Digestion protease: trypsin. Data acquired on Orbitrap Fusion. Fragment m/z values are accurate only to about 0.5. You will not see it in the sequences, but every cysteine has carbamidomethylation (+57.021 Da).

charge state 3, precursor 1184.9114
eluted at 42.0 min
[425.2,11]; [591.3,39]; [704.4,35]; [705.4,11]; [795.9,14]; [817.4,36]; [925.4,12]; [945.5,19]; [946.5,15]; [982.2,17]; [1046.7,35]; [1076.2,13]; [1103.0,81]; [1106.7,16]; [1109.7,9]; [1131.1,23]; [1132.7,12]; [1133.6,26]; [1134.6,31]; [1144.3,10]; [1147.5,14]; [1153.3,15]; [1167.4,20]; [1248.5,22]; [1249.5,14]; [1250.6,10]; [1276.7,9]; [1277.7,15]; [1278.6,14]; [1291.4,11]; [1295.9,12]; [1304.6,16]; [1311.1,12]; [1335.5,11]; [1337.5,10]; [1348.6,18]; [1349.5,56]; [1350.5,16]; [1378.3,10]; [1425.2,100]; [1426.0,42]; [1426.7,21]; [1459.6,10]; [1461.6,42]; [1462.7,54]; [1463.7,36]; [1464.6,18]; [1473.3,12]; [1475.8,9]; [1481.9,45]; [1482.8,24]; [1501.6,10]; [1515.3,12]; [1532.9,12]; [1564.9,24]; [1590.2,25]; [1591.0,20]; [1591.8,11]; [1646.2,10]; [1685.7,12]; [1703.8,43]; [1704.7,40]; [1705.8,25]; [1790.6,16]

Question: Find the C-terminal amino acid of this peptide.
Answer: Lysine, K.

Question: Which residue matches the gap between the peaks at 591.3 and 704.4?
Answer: Here the gap is 113.1, a match for leucine or isoleucine (L/I) with its residue mass of 113.1.

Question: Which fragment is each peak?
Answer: b4 = 425.2, y5 = 591.3, y6 = 704.4, y6 iso1 = 705.4, y14++ or b15++ = 795.9, y7 = 817.4, y17++ = 925.4, y8 = 945.5, y8 iso1 = 946.5, y18++ or b19++ = 982.2, y19++ = 1046.7, y20++ or b21++ = 1103.0, y10 = 1133.6, b22++ = 1153.3, y11 = 1248.5, y11 iso1 = 1249.5, b12 = 1277.7, b12 iso1 = 1278.6, b25++ = 1304.6, y24-H2O++ = 1311.1, b13 = 1348.6, y12 = 1349.5, y12 iso1 = 1350.5, b27++ = 1425.2, b14 = 1461.6, y13 = 1462.7, b28++ = 1481.9, y29++ = 1564.9, b30++ = 1590.2, b31++ = 1646.2, b16 or b32++ = 1703.8, y15 = 1705.8

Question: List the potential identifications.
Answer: EVPVTTGTETDFAIEISGDQLTDGMQIITDIDK (confidence 0.99)

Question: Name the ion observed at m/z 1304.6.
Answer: mz=1304.6; ion=b25++; description=the first 25 residues (EVPVTTGTETDFAIEISGDQLTDGM), charge 2+

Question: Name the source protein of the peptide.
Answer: HlyD family efflux transporter periplasmic adaptor subunit (PTZ04_01760, A0ABT5UJ98), residues 267 to 299 (other genes whose proteins hold it: 1).